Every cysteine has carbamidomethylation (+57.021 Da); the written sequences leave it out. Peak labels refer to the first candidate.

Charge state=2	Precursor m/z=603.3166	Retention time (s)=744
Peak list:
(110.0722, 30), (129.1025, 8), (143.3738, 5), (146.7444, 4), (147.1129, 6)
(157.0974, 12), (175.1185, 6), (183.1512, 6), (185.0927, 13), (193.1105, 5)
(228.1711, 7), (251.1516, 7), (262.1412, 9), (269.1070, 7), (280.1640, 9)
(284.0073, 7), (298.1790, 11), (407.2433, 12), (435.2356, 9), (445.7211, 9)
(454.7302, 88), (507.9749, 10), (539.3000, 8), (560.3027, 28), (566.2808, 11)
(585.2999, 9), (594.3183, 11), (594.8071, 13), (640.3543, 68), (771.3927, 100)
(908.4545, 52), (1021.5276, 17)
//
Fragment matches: 175.1185 is y1 +R, 539.3000 is y5, 640.3543 is y6 +T, 771.3927 is y7 +M, 908.4545 is y8 +H, 454.7302 is y8²⁺, 1021.5276 is y9 +L, 185.0927 is b2 +SP, 298.1790 is b3 +L, 435.2356 is b4 +H, 566.2808 is b5 +M, 445.7211 is y8-H2O²⁺, 280.1640 is b3-H2O, 157.0974 is a2, 407.2433 is a4, 594.3183 is precursor-H2O²⁺, 594.8071 is precursor-NH3²⁺, 251.1516 is internal LH, 269.1070 is internal HM, 110.0722 is imm H
Possible peptides: {"SPLHMTAVHGR": 0.99}
Modified residues: none
Elemental formula: C51H84N18O14S
Theoretical neutral mass: 1204.6135 Da
Error: +4.3 ppm
Intensity explained: 82%
Backbone bonds with an ion: 6 of 10
Protein match: Serine/threonine-protein phosphatase 6 regulatory ankyrin repeat subunit B (ANKRD44, Q8N8A2)
Location: 308-318
Protein's organism: Homo sapiens
Measured neutral mass: 1204.619 Da

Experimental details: Derived from Homo sapiens. Enzyme used for proteolysis: trypsin. The method of fragmentation was HCD.